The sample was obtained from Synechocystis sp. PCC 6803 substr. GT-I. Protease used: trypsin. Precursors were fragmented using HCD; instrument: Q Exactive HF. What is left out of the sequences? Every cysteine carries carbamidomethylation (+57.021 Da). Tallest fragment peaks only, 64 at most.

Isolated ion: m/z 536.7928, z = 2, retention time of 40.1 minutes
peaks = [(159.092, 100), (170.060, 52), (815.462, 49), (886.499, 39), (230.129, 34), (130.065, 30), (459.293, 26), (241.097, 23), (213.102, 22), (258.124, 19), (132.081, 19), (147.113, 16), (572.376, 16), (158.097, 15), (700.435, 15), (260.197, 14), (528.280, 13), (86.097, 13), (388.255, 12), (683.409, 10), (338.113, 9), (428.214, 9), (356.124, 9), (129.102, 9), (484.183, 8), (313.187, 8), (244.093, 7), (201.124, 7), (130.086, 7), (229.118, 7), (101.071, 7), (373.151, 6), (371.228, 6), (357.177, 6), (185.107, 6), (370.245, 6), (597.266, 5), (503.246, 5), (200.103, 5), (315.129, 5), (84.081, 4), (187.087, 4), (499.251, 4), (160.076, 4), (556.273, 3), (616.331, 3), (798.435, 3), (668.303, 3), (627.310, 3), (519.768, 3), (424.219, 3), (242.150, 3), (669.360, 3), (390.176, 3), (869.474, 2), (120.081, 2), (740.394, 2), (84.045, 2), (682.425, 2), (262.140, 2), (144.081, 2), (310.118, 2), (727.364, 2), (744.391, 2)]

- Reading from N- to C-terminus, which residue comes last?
  Lysine, written K.

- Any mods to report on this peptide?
  Modifications to report: none.

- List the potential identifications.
  WADQLAQLK (very high, 99%)

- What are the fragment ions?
  y1 147.113
y2 260.197
y3 388.255
y4 459.293
y5 572.376
y6 700.435
y7 815.462
y8 886.499
b2 258.124
b3 373.151
y1-H2O 129.102
y1-NH3 130.086
y3-H2O 370.245
y3-NH3 371.228
y6-NH3 683.409
y7-NH3 798.435
y8-NH3 869.474
b4-NH3 484.183
b5-NH3 597.266
b6-NH3 668.303
a2 230.129
prec-NH3^2 528.280
int. AQ 200.103
int. QL 242.150
int. DQ 244.093
int. QLA 313.187
int. ADQ 315.129
int. DQL 357.177
int. ADQL 428.214
immonium Q-NH3 84.045
immonium K-NH3 84.081
immonium L/I 86.097
immonium Q 101.071
immonium W 159.092

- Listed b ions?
  b2 and b3.

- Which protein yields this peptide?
  RNA-binding protein (slr0193, Q55765), residues 136 to 144.